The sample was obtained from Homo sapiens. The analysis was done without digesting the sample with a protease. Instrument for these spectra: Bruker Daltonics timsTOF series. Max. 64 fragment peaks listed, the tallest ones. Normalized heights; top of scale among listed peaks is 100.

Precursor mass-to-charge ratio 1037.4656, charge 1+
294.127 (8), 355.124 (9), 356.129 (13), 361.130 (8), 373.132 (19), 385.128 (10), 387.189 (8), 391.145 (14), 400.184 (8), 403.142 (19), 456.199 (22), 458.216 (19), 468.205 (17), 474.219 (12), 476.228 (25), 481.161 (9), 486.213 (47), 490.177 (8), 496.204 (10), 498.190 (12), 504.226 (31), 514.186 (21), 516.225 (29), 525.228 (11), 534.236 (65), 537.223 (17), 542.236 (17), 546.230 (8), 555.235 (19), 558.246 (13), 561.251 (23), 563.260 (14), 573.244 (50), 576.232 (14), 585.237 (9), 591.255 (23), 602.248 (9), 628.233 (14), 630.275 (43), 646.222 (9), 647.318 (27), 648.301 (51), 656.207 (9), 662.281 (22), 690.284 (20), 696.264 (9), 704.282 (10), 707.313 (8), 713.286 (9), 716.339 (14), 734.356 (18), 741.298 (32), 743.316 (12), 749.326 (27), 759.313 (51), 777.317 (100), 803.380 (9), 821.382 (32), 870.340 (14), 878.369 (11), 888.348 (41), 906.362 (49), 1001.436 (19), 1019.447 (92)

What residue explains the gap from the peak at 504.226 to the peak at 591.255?
The step is 87.029; serine (S) has residue mass 87.032 and matches it.

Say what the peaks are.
{"534.236": "y5", "647.318": "y6 +L", "734.356": "y7 +S", "821.382": "y8 +S", "391.145": "b4", "504.226": "b5 +L", "591.255": "b6 +S", "777.317": "b8 +GE", "906.362": "b9 +E", "516.225": "y5-H2O", "716.339": "y7-H2O", "803.380": "y8-H2O", "486.213": "b5-H2O", "573.244": "b6-H2O", "630.275": "b7-H2O", "759.313": "b8-H2O", "888.348": "b9-H2O", "476.228": "a5", "563.260": "a6", "749.326": "a8", "878.369": "a9", "1019.447": "precursor-H2O", "387.189": "internal LSGE", "403.142": "internal SGEE"}

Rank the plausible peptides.
#1 SESSLSGEEL: confident

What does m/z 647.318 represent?
That's y6 at m/z 647.318, in other words the last 6 residues (LSGEEL), charge 1+.

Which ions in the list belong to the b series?
b4, b5, b6, b8 and b9.

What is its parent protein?
Eukaryotic translation initiation factor 3 subunit C-like protein (EIF3CL, B5ME19), residues 13 to 22; number of other genes with the same peptide: 1.